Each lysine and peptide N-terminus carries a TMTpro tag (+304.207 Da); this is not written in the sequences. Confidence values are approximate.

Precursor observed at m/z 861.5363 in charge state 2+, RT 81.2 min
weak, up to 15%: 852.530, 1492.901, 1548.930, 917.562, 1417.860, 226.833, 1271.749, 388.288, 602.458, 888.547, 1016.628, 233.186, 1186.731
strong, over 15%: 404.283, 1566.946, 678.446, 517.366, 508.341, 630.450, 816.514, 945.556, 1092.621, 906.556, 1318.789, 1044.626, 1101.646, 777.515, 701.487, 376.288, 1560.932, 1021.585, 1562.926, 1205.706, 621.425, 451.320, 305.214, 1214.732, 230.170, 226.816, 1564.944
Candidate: VLLADEVGLGK
Estimated confidence: high, 95%
Modified residues: only the fixed ones
Molecular formula: C66[13C]14H138N14[15N]4O22
Precursor mass error: -0.2 ppm
Bond coverage: 10 of 10
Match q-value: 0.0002
Order not fixed by the main ion series: none
Peak labels: 451.32 (y1), 508.34 (y2), 621.43 (y3), 678.45 (y4), 777.52 (y5), 906.56 (y6), 1021.59 (y7), 1092.62 (y8), 1205.71 (y9), 1318.79 (y10), 404.28 (b1), 517.37 (b2), 630.45 (b3), 701.49 (b4), 816.51 (b5), 945.56 (b6), 1044.63 (b7), 1101.65 (b8), 1214.73 (b9), 1271.75 (b10), 888.55 (y6-H2O), 376.29 (a1), 602.46 (a3), 917.56 (a6), 1016.63 (a7), 1186.73 (a9), 852.53 (parent-H2O 2+), 305.21 (intact tag)

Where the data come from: Enzymatic digestion was performed using trypsin. The instrument used was Orbitrap Fusion Lumos.